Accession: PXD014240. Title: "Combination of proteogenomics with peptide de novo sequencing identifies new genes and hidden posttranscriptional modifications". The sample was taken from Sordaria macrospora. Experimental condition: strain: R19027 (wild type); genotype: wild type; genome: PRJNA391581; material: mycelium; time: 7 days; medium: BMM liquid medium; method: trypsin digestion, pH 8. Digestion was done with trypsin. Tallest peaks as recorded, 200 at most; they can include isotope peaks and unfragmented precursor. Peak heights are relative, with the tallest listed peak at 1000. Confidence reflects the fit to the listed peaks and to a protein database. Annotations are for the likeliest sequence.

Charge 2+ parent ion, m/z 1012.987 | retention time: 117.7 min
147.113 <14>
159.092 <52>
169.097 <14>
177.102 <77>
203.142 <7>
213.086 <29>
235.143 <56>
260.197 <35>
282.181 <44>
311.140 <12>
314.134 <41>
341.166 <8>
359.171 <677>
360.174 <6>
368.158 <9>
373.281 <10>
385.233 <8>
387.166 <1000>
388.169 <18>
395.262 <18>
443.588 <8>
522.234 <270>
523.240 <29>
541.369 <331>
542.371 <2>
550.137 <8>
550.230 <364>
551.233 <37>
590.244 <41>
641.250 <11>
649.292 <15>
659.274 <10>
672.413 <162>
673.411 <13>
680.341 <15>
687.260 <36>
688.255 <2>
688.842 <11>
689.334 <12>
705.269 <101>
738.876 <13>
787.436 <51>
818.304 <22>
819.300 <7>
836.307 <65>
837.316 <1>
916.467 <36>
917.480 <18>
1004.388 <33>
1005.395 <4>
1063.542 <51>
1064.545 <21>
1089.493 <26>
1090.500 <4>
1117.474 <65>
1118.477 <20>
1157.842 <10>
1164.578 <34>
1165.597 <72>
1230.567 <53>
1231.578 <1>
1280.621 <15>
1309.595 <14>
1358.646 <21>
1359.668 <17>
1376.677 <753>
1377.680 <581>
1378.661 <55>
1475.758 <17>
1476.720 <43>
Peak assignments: 147.113 -> y1 | 260.197 -> y2 | 373.281 -> y3 | 541.369 -> y5 | 672.413 -> y6 | 787.436 -> y7 | 1063.542 -> y9 | 1376.677 -> y12 | 688.842 -> y12^2 | 1475.758 -> y13 | 387.166 -> b4 | 550.230 -> b5 | 649.292 -> b6 | 359.171 -> a4 | 522.234 -> a5 | 169.097 -> PA internal | 213.086 -> PD internal | 282.181 -> PAL internal | 311.140 -> FY internal | 314.134 -> PDT internal | 368.158 -> GFY internal | 395.262 -> PALL internal | 590.244 -> PDTFE internal | 705.269 -> PDTFED internal | 360.174 -> a4 isotope | 388.169 -> b4 isotope | 523.240 -> a5 isotope | 542.371 -> y5 isotope | 551.233 -> b5 isotope | 673.411 -> y6 isotope | 1064.545 -> y9 isotope | 1377.680 -> y12 isotope
Candidate: [Glu->pyro-Glu]-EAGFYVPDTFEDMPALLK (likely, 75%)